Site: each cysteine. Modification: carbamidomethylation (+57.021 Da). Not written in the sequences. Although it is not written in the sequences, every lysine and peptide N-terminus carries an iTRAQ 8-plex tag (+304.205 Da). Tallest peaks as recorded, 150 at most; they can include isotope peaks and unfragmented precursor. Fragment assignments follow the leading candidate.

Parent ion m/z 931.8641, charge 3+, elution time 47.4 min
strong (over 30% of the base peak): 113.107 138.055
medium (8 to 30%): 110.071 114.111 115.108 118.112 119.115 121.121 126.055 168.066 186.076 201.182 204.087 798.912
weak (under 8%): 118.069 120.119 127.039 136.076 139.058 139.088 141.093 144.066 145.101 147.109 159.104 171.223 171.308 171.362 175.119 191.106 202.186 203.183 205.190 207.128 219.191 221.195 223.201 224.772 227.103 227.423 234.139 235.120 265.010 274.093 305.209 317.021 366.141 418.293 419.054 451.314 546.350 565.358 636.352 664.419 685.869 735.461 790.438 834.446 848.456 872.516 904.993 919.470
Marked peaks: y1 = 451.314; y3 = 565.358; y4 = 664.419; y5 = 735.461; y6 = 872.516; b6^2+ = 685.869; b8^2+ = 798.912; b9^2+ = 848.456; b10^2+ = 904.993; immonium H = 110.071; cleaved tag = 305.209; tag reporter = 113.107; tag reporter = 114.111; tag reporter = 115.108; tag reporter = 118.112; tag reporter = 119.115; tag reporter = 120.119; tag reporter = 121.121
Suggested sequence: KWDTCAPEVILHAVGGK
How sure: 90%
PTMs: only the fixed ones; Elemental formula: C105[13C]21H205N32[15N]3O33S; Theoretical neutral mass: 2792.5775 Da; Mass error: -2.5 ppm; Cleavages seen: 9 of 16; Precursor neutral mass: 2792.570 Da; Order taken from the database: K1-A6, P7-E8

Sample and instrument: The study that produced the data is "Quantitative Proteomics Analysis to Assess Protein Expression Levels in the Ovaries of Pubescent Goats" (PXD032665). This one is from Capra hircus. Sample details: strain: Anhui white goat; material: ovary; itraq mix: prepubertal and pubertal ovaries. Proteins were cut into peptides with trypsin. The measurements were made on Q Exactive HF.